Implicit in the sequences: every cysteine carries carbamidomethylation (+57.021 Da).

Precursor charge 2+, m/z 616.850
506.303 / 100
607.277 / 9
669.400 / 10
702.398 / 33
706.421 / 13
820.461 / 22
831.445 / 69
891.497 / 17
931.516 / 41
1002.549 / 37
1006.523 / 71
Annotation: {"y4": 506.303, "y6": 706.421, "y7": 820.461, "y8": 891.497, "y9": 1006.523}
Possible peptides:
1. LLDANSIPVYK | very high, 99%
Modified residues: none
Share of listed intensity explained: 53%
Measured neutral mass: 1231.685 Da
Order not shown by the fragments: S6-I7, P8-K11

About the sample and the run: Species sampled: Arabidopsis thaliana. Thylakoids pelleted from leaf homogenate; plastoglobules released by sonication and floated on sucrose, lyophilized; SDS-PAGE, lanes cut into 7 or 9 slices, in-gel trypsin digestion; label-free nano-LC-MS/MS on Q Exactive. Experimental condition: strain: Col-0; time: 2.5 weeks growth; medium: soil, 16 hour photoperiod. Peptides were produced with trypsin as the protease. Instrument | Q Exactive.